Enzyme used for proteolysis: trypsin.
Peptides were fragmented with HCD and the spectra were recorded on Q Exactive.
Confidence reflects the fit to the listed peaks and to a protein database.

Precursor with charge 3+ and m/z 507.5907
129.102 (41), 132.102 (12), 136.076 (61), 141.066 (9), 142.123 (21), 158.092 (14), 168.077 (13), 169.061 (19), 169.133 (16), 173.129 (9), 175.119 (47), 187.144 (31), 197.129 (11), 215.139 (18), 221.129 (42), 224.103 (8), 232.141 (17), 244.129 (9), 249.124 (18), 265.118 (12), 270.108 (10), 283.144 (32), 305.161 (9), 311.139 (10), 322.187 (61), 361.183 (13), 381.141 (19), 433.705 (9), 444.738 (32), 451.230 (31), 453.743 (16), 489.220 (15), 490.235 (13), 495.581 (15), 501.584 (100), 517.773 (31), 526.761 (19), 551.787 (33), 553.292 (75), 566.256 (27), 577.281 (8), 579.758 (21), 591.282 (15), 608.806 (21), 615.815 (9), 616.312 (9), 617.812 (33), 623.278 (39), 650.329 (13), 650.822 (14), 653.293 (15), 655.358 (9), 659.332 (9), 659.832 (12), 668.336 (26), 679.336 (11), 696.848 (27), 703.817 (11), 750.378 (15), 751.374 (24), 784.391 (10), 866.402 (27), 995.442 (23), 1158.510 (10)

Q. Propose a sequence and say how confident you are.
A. QGTEAQRALDEFR
Estimated confidence: firm, 99%
Other possibilities: -

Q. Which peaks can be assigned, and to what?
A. 175.119 (y1), 322.187 (y2), 451.230 (y3), 566.256 (y4), 679.336 (y5), 750.378 (y6), 453.743 (y7++), 517.773 (y8++), 553.292 (y9++), 617.812 (y10++), 668.336 (y11++), 696.848 (y12++), 305.161 (y2-NH3), 444.738 (y7-H2O++), 608.806 (y10-H2O++), 659.332 (y11-H2O++), 168.077 (b2-H2O), 169.061 (b2-NH3), 270.108 (b3-NH3), 526.761 (b10-H2O++), 591.282 (b11-H2O++), 158.092 (a2), 501.584 (parent-H2O+++), 659.832 (y11-H2O++ isotope)